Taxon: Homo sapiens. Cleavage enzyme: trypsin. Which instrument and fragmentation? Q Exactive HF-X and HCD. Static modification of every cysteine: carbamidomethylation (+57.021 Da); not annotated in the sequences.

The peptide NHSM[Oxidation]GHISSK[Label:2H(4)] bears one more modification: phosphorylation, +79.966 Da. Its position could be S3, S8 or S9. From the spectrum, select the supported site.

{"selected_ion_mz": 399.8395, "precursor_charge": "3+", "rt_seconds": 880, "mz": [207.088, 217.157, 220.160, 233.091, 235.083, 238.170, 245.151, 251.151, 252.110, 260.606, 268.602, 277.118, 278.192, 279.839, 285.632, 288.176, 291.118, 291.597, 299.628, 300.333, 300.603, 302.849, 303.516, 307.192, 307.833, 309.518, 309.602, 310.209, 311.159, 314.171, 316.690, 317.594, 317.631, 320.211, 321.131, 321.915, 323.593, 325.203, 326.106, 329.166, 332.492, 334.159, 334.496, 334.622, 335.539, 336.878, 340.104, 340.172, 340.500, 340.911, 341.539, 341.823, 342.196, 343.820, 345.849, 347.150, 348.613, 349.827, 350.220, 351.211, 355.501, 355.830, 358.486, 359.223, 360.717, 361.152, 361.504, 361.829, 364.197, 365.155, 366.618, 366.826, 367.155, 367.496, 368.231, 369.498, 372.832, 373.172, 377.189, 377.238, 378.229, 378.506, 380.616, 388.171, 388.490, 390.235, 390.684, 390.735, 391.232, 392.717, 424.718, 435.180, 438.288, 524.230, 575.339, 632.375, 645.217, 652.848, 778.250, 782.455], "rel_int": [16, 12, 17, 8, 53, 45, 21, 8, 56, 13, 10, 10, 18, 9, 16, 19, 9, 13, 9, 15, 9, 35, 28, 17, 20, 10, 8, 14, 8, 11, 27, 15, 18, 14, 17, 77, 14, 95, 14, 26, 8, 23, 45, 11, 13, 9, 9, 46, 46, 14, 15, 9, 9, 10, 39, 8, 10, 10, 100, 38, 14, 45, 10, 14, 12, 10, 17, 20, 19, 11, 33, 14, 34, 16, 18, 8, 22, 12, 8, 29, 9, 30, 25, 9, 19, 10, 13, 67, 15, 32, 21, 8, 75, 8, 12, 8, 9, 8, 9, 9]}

With the modification at S3, the peptide reads NHS[Phospho]M[Oxidation]GHISSK[Label:2H(4)]. Evidence: y6^2 at 316.690, y3 at 325.203 and y4 at 438.288. Fits S3. Does not fit S8. Fits S3, not S9: y2 at 238.170, y3 at 325.203 and y4 at 438.288.

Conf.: 99%
Identified fragments:
y2-H2O	220.160
b2-NH3	235.083
y2	238.170
b2	252.110
y5^2	288.176
y3-H2O	307.192
y6^2	316.690
b3-H3PO4	321.131
y3	325.203
y9^3	361.829
parent-CH4SO^3	378.506
b6^2	380.616
b7-H3PO4^2	388.171
y8-H3PO4^2	424.718
y4	438.288
y5	575.339
y6	632.375